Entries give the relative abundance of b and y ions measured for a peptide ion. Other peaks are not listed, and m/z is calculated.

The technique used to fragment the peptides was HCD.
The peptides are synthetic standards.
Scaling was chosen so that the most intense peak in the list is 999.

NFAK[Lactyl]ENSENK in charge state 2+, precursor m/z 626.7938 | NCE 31
[147.1128,466](y1) [261.1557,322](y2) [262.1186,756](b2) [333.1557,403](b3) [390.1983,113](y3) [460.7196,138](y7++)
[477.2303,543](y4) [496.2382,80](y8++) [533.2719,68](b4) [569.7724,206](y9++) [591.2733,469](y5) [662.3144,10](b5)
[720.3159,695](y6) [920.4319,538](y7) [991.4691,999](y8)

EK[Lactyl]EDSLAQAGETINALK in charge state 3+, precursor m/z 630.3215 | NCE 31
[147.1128,628](y1) [260.1969,167](y2) [330.1660,511](b2) [331.2340,154](y3) [387.6794,92](b6++) [423.1980,179](b7++)
[445.2769,252](y4) [459.2086,58](b3) [487.2273,14](b8++) [558.3064,98](y11++) [558.3610,128](y5) [659.4086,401](y6)
[661.2675,328](b5) [666.3017,64](b12++) [774.3516,335](b6) [780.3992,102](y15++) [788.4512,216](y7) [815.3837,90](b15++)
[845.3887,398](b7) [845.4727,999](y8) [871.9258,197](b16++) [916.5098,582](y9) [973.4473,173](b8) [1044.4844,28](b9)

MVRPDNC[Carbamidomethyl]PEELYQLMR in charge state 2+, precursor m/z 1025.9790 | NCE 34
[175.1190,999](y1) [231.1162,144](b2) [306.1594,110](y2) [387.2173,468](b3) [419.2435,105](y3) [547.3021,48](y4)
[550.2366,25](b9++) [599.2970,851](b5) [614.7579,48](b10++) [671.2999,49](b11++) [710.3654,117](y5) [713.3399,64](b6)
[823.4495,230](y6) [832.8740,34](y13++) [873.3705,105](b7) [952.4921,142](y7) [1081.5347,44](y8) [1099.4659,81](b9)
[1178.5874,268](y9) [1228.5085,167](b10) [1338.6180,82](y10) [1341.5925,121](b11) [1452.6610,293](y11) [1504.6559,45](b12)
[1632.7145,38](b13) [1664.7407,185](y13)

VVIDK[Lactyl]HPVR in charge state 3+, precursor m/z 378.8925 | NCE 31
[175.1190,547](y1) [186.1237,18](y3++) [199.1441,255](b2) [254.6532,116](y4++) [274.1874,117](y2) [354.7112,421](y5++)
[371.2401,710](y3) [412.2247,467](y6++) [468.7667,999](y7++) [508.2990,341](y4) [518.3009,321](y8++) [708.4152,178](y5)
[764.4301,6](b6) [823.4421,425](y6) [861.4828,8](b7) [936.5261,30](y7)

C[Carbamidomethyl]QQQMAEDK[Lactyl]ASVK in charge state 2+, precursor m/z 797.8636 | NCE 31
[147.1128,999](y1) [246.1812,315](y2) [333.2133,604](y3) [360.2003,59](y6++) [404.2504,289](y4) [417.1551,85](b3)
[525.7604,24](y9++) [545.2137,127](b4) [604.3665,409](y5) [719.3934,443](y6) [724.8109,91](b12++) [848.4360,503](y7)
[876.3339,29](b7) [919.4731,876](y8) [1050.5135,622](y9) [1178.5721,273](y10) [1262.5140,48](b10) [1306.6307,107](y11)

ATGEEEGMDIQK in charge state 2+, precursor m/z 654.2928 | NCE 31
[147.1128,999](y1) [173.0921,750](b2) [230.1135,63](b3) [275.1714,392](y2) [346.1758,107](y6++) [359.1561,217](b4)
[388.2554,199](y3) [488.1987,140](b5) [503.2824,368](y4) [539.7397,17](y9++) [568.2504,71](y10++) [618.7743,10](y11++)
[634.3229,145](y5) [691.3444,789](y6) [820.3869,482](y7) [920.3302,15](b9) [949.4295,337](y8) [1078.4722,104](y9)
[1135.4935,701](y10) [1236.5413,35](y11)